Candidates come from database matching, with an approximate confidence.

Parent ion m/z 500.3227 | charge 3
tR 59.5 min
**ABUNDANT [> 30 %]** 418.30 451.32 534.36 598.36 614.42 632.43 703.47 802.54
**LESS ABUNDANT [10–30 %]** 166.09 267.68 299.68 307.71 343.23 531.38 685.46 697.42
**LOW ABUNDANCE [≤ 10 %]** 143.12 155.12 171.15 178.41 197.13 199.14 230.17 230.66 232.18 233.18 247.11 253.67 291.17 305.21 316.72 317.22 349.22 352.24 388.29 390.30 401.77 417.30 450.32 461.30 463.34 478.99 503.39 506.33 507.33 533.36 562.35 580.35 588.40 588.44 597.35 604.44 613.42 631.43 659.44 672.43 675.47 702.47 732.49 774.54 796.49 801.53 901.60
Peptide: (tmtpro)-LITAVVM(ox)K(tmtpro) - 99%
Chemical formula: C56[13C]14H125N11[15N]4O17S; Monoisotopic mass: 1497.9450 Da; Precursor mass error: +0.9 ppm; Explained intensity: 83%; Bond coverage: 7 of 7; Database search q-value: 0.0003; Protein: Protein transport protein Sec31A (SEC31A, O94979); Organism: Homo sapiens
Ions assigned: int VV-CO = 171.15, int VV = 199.14, int VM(ox) = 247.11, y2-CH4SO^2 = 267.68, y2-NH3^2 = 291.17, y2^2 = 299.68, cleaved tag = 305.21, y3-CH4SO^2 = 317.22, y3^2 = 349.22, a1 = 390.30, b1 = 418.30, y1 = 451.32, precursor-CH4SO^3 = 478.99, a2 = 503.39, b2 = 531.38, y2-CH4SO = 534.36, y2-H2O = 580.35, y2 = 598.36, a3 = 604.44, b3-H2O = 614.42, b3 = 632.43, a4 = 675.47, b4-H2O = 685.46, y3 = 697.42, b4 = 703.47, y4-CH4SO = 732.49, a5 = 774.54, y4 = 796.49, b5 = 802.54, b6 = 901.60

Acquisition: Source species: Homo sapiens. Recorded for this sample: strain: HCT116; material: cell lysate; extract: soluble fraction after 48-58 °C heat gradient; multiplexed treatments: water control, O-acetyl-ADP-ribose, ADP-ribose, nicotinamide, NAD, AMP (1 mM each). The digest was prepared with trypsin. MS2 spectra: HCD, acquired on Orbitrap Fusion Lumos.